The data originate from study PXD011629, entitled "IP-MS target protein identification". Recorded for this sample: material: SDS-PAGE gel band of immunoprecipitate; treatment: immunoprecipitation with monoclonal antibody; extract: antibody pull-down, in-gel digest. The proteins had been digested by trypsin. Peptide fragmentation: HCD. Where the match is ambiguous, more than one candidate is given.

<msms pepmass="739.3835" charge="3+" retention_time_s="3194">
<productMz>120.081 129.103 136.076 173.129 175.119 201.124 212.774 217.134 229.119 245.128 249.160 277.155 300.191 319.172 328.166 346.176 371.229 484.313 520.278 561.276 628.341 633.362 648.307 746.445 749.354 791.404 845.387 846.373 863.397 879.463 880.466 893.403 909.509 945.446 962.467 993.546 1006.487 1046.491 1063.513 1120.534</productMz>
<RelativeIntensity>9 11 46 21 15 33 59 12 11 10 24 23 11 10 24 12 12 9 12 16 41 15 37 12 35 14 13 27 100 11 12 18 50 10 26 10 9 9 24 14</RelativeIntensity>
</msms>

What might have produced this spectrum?
IYLKDLYPFTVNTSNQGSR [high]

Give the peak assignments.
120.081 (imm. F), 136.076 (imm. Y), 175.119 (y1), 217.134 (int PF-CO), 229.119 (int DL), 245.128 (int PF), 249.160 (a2), 277.155 (b2), 319.172 (y3), 328.166 (int PFT-H2O), 346.176 (int PFT), 520.278 (int YLKD), 561.276 (y5), 633.362 (b5), 648.307 (y6), 746.445 (b6), 749.354 (y7), 845.387 (y8-H2O), 846.373 (y8-NH3), 863.397 (y8), 909.509 (b7), 945.446 (y9-NH3), 962.467 (y9), 1046.491 (y10-NH3), 1063.513 (y10)
Likely interfering peptide: SLVALLVETQM(+15.99)KK/2 at m/z 738.43, with 201.124 (b2), 300.191 (b3), 371.229 (b4), 484.313 (b5), 879.463 (y7)